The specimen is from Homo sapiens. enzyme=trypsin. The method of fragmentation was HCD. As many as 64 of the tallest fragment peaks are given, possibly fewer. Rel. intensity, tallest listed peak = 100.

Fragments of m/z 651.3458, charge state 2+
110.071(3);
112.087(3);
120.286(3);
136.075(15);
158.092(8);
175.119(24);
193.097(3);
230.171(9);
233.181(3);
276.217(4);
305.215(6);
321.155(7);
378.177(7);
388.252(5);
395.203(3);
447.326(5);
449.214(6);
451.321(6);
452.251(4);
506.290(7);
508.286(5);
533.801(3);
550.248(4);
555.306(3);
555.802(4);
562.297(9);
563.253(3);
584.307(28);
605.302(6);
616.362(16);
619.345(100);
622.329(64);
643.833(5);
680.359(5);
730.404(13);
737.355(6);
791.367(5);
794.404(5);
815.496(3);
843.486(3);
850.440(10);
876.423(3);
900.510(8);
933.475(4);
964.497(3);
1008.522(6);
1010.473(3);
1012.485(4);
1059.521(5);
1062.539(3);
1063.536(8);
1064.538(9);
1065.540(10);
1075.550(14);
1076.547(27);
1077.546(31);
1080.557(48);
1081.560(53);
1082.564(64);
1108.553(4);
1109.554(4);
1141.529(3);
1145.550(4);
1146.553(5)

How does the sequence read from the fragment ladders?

Precursor: m/z 651.3458; charge: 2+; neutral mass: 1300.677 Da.

y ladder (C-terminus first), start = water + proton (19.018):
y1 175.119: +156.101 = R
y3 395.203: +220.084 = a gap that fits G + Y (order open)
y4 508.286: +113.083 = L/I
y5 622.329: +114.043 = N
y6 737.355: +115.026 = D
y7 850.440: +113.085 = L/I
Going from the last y ion to the whole peptide (MH+): 451.24 = M(+15.99) with the terminal +304.21

b ladder (N-terminus first), start = proton (1.007):
b1 452.251: +451.244 = M(+15.99) with the terminal +304.21
b3 680.359: +228.108 = a gap that fits D + L/I, or E + V, or M + P (order open)
b4 794.404: +114.045 = N

What the steps support is [TMTpro]-M[Oxidation]LDNL<220.084>R; they leave the rest open. L stands for leucine or isoleucine, which have the same mass.

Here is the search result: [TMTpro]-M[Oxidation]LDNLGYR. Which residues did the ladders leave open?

220.084: GY, 220.085 by calculation
Total: 1300.677 Da calculated, 1300.677 Da from the precursor.

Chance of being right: 99%
Peak identities: 112.087 [immonium R-NH3] | 136.075 [immonium Y] | 158.092 [y(1)-NH3] | 175.119 [y(1)] | 305.215 [cleaved tag] | 321.155 [y(2)-NH3] | 378.177 [y(3)-NH3] | 395.203 [y(3)] | 452.251 [b(1)] | 508.286 [y(4)] | 605.302 [y(5)-NH3] | 616.362 [b(3)-CH4SO] | 619.345 [precursor-CH4SO^2] | 622.329 [y(5)] | 680.359 [b(3)] | 730.404 [b(4)-CH4SO] | 737.355 [y(6)] | 794.404 [b(4)] | 843.486 [b(5)-CH4SO] | 850.440 [y(7)] | 900.510 [b(6)-CH4SO] | 1109.554 [b(7)-H2O]